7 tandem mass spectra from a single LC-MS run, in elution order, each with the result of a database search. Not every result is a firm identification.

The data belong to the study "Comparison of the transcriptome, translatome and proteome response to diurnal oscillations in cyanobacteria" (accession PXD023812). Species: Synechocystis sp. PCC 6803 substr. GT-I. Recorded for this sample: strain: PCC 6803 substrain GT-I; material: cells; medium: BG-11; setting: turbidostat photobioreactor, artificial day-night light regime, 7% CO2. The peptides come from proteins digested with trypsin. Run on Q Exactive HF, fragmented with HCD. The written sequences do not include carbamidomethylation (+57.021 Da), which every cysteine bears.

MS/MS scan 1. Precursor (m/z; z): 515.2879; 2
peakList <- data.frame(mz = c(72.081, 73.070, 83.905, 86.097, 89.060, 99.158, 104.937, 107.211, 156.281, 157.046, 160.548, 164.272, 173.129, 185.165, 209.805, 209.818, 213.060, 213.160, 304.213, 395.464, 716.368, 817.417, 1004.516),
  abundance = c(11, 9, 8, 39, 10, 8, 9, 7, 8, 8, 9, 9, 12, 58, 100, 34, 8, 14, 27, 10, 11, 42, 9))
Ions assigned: 716.368 = y(7), 817.417 = y(8) +T, 213.160 = b(2) +LV, 185.165 = a(2), 72.081 = imm. V, 86.097 = imm. L/I
Best candidate: LVTNDGGVVR
Certainty: tentative
Observed mass: 1028.561 Da

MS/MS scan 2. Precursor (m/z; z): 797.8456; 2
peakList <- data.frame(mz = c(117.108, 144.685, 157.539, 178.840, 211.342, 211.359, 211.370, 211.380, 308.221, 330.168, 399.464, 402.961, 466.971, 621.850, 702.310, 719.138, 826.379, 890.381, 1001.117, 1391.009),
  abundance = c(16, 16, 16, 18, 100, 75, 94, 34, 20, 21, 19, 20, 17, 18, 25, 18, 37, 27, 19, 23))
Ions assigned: 890.381 = y(9), 330.168 = b(3) +SLE, 826.379 = y(9)-CH4SO
Best candidate: SLEVEM[+15.9949]PGGM[+15.9949]GDGQR
Certainty: tentative
Observed mass: 1593.677 Da

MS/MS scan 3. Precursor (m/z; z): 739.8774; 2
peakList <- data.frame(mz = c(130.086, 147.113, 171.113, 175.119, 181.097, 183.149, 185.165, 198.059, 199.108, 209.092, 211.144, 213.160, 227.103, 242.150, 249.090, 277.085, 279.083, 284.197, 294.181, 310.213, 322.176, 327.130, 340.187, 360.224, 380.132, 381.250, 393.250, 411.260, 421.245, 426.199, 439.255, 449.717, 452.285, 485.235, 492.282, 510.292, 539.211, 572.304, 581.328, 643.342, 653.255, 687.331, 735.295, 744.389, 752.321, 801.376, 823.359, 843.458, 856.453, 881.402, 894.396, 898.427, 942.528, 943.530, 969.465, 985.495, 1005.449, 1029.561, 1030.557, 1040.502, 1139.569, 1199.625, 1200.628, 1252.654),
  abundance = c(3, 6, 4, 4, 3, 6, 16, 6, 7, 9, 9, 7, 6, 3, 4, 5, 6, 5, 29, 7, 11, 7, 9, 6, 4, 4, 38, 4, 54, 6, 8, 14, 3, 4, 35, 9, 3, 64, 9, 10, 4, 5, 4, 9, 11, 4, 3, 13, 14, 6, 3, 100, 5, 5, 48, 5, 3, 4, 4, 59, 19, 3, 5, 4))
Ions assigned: 147.113 = y(1) +K, 360.224 = y(3) +NV, 572.304 = y(5) +PD, 687.331 = y(6) +D, 801.376 = y(7) +N, 898.427 = y(8) +P, 449.717 = y(8)++, 969.465 = y(9) +A, 485.235 = y(9)++, 1040.502 = y(10) +A, 1139.569 = y(11) +V, 1252.654 = y(12) +I, 227.103 = b(2) +EP, 340.187 = b(3) +I, 439.255 = b(4) +V, 510.292 = b(5) +A, 581.328 = b(6) +A, 130.086 = y(1)-NH3, 881.402 = y(8)-NH3, 209.092 = b(2)-H2O, 322.176 = b(3)-H2O, 421.245 = b(4)-H2O, 492.282 = b(5)-H2O, 199.108 = a(2), 411.260 = a(4), 171.113 = internal-VA, 183.149 = internal-PI-CO, 185.165 = internal-IV-CO, 211.144 = internal-PI, 213.160 = internal-IV, 242.150 = internal-VAA, 284.197 = internal-IVA, 310.213 = internal-PIV, 327.130 = internal-PND, 381.250 = internal-PIVA, 426.199 = internal-PDNV, 452.285 = internal-PIVAA, 539.211 = internal-PNDPD, 653.255 = internal-PNDPDN
Best candidate: EPIVAAPNDPDNVK
Certainty: confident
Observed mass: 1477.740 Da
Probable co-eluting peptide: M[+15.9949]EGNSVVTPEIER [z=2] - 175.119 = y(1), 277.085 = b(2), 643.342 = y(5), 744.389 = y(6), 843.458 = y(7), 942.528 = y(8), 1029.561 = y(9), 1200.628 = y(11)

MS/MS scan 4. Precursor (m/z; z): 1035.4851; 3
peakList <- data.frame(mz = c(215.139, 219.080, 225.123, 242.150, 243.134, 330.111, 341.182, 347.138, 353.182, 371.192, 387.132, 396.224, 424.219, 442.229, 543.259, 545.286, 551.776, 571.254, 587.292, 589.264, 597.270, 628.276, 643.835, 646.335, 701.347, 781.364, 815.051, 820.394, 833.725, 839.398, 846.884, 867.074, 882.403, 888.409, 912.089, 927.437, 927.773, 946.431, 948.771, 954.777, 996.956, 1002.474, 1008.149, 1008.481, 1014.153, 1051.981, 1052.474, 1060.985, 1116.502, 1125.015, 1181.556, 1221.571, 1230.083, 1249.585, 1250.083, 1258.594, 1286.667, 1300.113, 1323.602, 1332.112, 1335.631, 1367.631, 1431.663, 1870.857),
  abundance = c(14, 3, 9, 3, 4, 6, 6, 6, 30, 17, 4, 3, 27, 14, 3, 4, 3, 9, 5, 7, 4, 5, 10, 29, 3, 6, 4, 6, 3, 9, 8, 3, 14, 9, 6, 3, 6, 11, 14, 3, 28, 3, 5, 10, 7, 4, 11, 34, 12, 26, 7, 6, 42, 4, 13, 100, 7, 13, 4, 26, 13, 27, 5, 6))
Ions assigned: 545.286 = y(4), 646.335 = y(5) +T, 551.776 = y(9)++, 587.292 = y(10)++ +A, 1286.667 = y(11) +L, 643.835 = y(11)++, 701.347 = y(12)++ +D, 781.364 = y(13)++ +C, 846.884 = y(14)++ +M, 882.403 = y(15)++ +A, 946.431 = y(16)++ +Q, 996.956 = y(17)++ +T, 1060.985 = y(18)++ +Q, 1125.015 = y(19)++ +Q, 1181.556 = y(20)++ +L, 1258.594 = y(22)++ +GP, 1332.112 = y(23)++ +M[+15.9949], 1367.631 = y(24)++ +A, 912.089 = y(24)+++, 1431.663 = y(25)++ +Q, 954.777 = y(25)+++, 243.134 = b(2) +EI, 371.192 = b(3) +Q, 442.229 = b(4) +A, 589.264 = b(5) +M[+15.9949], 543.259 = y(9)-NH3++, 1051.981 = y(18)-H2O++, 1052.474 = y(18)-NH3++, 1116.502 = y(19)-NH3++, 1221.571 = y(21)-NH3++, 1249.585 = y(22)-H2O++, 1250.083 = y(22)-NH3++, 1300.113 = y(23)-CH4SO++, 1323.602 = y(23)-NH3++, 1335.631 = y(24)-CH4SO++, 225.123 = b(2)-H2O, 353.182 = b(3)-H2O, 424.219 = b(4)-H2O, 571.254 = b(5)-H2O, 628.276 = b(6)-H2O, 839.398 = b(8)-NH3, 215.139 = a(2), 1014.153 = parent-CH4SO+++, 219.080 = internal-AM[+15.9949], 242.150 = internal-IQ, 347.138 = internal-QAM[+15.9949], 396.224 = internal-GPLQ
Best candidate: EIQAM[+15.9949]GPLQQTQAMCDLANRADTPLCR
Certainty: confident
Observed mass: 3103.433 Da

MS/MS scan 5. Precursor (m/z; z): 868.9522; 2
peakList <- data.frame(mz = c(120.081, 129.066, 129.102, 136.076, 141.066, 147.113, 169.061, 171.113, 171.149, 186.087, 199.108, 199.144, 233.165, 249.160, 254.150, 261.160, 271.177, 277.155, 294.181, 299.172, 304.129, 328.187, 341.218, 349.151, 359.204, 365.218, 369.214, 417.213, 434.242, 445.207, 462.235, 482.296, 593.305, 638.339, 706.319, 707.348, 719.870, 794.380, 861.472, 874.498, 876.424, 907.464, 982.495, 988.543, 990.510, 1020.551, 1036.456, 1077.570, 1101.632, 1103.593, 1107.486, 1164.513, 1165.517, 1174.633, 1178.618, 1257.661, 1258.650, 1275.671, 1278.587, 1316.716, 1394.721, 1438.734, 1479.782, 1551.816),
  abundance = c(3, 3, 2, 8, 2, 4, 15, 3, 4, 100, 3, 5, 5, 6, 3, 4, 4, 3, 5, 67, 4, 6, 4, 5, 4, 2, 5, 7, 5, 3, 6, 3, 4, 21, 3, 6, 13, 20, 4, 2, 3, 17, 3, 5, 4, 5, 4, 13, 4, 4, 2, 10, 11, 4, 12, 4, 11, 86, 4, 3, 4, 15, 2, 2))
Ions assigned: 147.113 = y(1) +K, 294.181 = y(2) +F, 365.218 = y(3) +A, 593.305 = y(5) +NN, 707.348 = y(6) +N, 794.380 = y(7) +S, 907.464 = y(8) +L, 1020.551 = y(9) +L, 1077.570 = y(10) +G, 1178.618 = y(11) +T, 1275.671 = y(12) +P, 638.339 = y(12)++, 1438.734 = y(13) +Y, 719.870 = y(13)++, 1551.816 = y(14) +I, 186.087 = b(2) +GQ, 299.172 = b(3) +I, 462.235 = b(4) +Y, 1258.650 = b(12), 129.102 = y(1)-H2O, 277.155 = y(2)-NH3, 1257.661 = y(12)-H2O, 169.061 = b(2)-NH3, 445.207 = b(4)-NH3, 271.177 = a(3), 434.242 = a(4), 171.113 = internal-GL, 199.108 = internal-PT, 369.214 = internal-PTGL, 482.296 = internal-PTGLL, 120.081 = imm. F, 136.076 = imm. Y
Best candidate: GQIYPTGLLSNNNAFK
Certainty: confident
Observed mass: 1735.890 Da

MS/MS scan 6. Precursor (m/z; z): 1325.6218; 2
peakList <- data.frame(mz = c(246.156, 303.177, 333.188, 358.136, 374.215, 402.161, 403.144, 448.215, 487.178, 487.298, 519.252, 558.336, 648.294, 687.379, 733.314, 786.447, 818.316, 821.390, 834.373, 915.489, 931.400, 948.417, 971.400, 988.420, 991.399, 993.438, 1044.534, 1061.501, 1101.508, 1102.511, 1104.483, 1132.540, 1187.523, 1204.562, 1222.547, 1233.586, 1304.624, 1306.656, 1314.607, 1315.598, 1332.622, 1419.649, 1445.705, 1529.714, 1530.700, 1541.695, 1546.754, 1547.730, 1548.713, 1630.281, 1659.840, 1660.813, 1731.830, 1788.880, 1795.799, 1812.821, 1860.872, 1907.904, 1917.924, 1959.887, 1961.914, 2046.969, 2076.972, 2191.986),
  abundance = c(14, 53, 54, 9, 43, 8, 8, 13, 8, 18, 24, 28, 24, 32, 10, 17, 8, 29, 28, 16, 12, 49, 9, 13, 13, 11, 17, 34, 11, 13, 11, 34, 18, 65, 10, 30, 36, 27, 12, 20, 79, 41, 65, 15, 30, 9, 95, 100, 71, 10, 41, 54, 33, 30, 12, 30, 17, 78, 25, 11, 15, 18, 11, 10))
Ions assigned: 246.156 = y(2) +AR, 374.215 = y(3) +Q, 487.298 = y(4) +I, 558.336 = y(5) +A, 687.379 = y(6) +E, 786.447 = y(7) +V, 915.489 = y(8) +E, 1044.534 = y(9) +E, 1204.562 = y(10) +C, 1332.622 = y(11) +Q, 1445.705 = y(12) +L, 1546.754 = y(13) +T, 1659.840 = y(14) +L, 1788.880 = y(15) +E, 1917.924 = y(16) +E, 2046.969 = y(17) +E, 733.314 = b(6), 991.399 = b(8) +EE, 1104.483 = b(9) +L, 1314.607 = y(11)-H2O, 1315.598 = y(11)-NH3, 1529.714 = y(13)-NH3, 1187.523 = b(10)-H2O, 333.188 = a(3), 358.136 = internal-NDQ, 487.178 = internal-NDQE
Best candidate: FVNDQEEELTLQCEEVEAIQAR
Certainty: confident
Observed mass: 2649.229 Da

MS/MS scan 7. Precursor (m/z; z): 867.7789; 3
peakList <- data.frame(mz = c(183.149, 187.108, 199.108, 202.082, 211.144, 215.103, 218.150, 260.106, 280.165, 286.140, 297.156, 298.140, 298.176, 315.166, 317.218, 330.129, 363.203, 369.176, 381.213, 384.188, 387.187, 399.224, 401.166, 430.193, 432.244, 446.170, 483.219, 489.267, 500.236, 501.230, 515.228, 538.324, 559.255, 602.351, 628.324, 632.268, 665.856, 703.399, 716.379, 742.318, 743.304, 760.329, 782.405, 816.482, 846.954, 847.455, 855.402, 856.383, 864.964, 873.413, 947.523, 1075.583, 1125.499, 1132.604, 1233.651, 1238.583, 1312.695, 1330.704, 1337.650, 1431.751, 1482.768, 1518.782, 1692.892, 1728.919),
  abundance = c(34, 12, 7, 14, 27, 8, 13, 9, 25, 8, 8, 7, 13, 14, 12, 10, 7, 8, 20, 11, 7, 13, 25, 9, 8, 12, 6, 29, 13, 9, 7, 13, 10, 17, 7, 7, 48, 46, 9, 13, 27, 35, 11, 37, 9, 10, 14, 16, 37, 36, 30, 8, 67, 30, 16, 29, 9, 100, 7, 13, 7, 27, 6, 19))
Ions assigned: 218.150 = y(2) +AK, 317.218 = y(3) +V, 432.244 = y(4) +D, 489.267 = y(5) +G, 602.351 = y(6) +L, 703.399 = y(7) +T, 816.482 = y(8) +I, 947.523 = y(9) +M, 1075.583 = y(10) +Q, 1132.604 = y(11) +G, 1233.651 = y(12) +T, 1330.704 = y(13) +P, 665.856 = y(13)++, 1431.751 = y(14) +T, 716.379 = y(14)++, 1518.782 = y(15) +S, 1728.919 = y(17) +PI, 864.964 = y(17)++, 202.082 = b(2) +NS, 315.166 = b(3) +L, 430.193 = b(4) +D, 501.230 = b(5) +A, 632.268 = b(6) +M, 760.329 = b(8) +GA, 873.413 = b(9) +I, 1312.695 = y(13)-H2O, 297.156 = b(3)-H2O, 298.140 = b(3)-NH3, 483.219 = b(5)-H2O, 742.318 = b(8)-H2O, 743.304 = b(8)-NH3, 855.402 = b(9)-H2O, 856.383 = b(9)-NH3, 183.149 = internal-IP-CO, 187.108 = internal-DV-CO, 199.108 = internal-TP, 211.144 = internal-IP, 215.103 = internal-DV, 260.106 = internal-QM, 280.165 = internal-PIS-H2O, 286.140 = internal-STP, 298.176 = internal-PIS, 384.188 = internal-PTGQ, 387.187 = internal-SLDA, 399.224 = internal-PIST, 515.228 = internal-PTGQM
Best candidate: NSLDAMGAIPISTPTGQMITLGDVAK
Certainty: confident
Observed mass: 2600.315 Da